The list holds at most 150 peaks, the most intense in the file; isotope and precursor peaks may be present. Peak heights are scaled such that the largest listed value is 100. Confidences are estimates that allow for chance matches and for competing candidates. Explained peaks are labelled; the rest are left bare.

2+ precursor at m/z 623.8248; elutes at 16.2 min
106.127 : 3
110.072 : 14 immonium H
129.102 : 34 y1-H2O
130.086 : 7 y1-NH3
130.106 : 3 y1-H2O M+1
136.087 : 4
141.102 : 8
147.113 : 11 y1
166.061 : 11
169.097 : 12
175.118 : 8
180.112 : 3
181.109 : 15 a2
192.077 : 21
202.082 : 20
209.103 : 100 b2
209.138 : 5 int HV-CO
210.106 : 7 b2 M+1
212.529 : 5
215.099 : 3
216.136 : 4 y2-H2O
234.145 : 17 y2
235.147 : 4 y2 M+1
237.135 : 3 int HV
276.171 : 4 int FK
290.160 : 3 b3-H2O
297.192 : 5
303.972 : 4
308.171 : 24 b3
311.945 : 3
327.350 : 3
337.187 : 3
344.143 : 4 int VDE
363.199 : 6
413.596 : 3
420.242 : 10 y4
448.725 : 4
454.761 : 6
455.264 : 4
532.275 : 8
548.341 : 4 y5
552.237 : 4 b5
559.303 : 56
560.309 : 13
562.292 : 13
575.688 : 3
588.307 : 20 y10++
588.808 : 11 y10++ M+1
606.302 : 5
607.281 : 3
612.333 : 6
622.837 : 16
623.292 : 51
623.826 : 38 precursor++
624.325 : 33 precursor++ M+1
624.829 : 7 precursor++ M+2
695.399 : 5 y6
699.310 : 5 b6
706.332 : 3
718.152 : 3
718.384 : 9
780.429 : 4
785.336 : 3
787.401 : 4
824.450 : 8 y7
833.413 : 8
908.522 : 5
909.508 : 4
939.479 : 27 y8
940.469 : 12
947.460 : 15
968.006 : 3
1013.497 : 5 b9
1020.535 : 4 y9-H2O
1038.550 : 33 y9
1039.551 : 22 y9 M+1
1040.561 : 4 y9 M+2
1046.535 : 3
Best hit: AHVDEFKSVSK
Confidence: confident, 99%
Could also be: none
Formula: C55H87N15O18
Calculated mass: 1245.6354 Da
Error: -0.2 ppm
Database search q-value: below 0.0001
Species: Mus musculus
Measured neutral mass: 1245.635 Da
Probable co-eluting peptide: SNVNDGVAQSTR, 2+, precursor 624.30. Ions: 175.118 y1, 202.082 b2, 363.199 y3, 562.292 y5, 718.384 y7, 833.413 y8

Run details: The sample was prepared from Mus musculus. The protein sample was treated with trypsin for digestion. How were the spectra acquired? On Q Exactive HF, using HCD.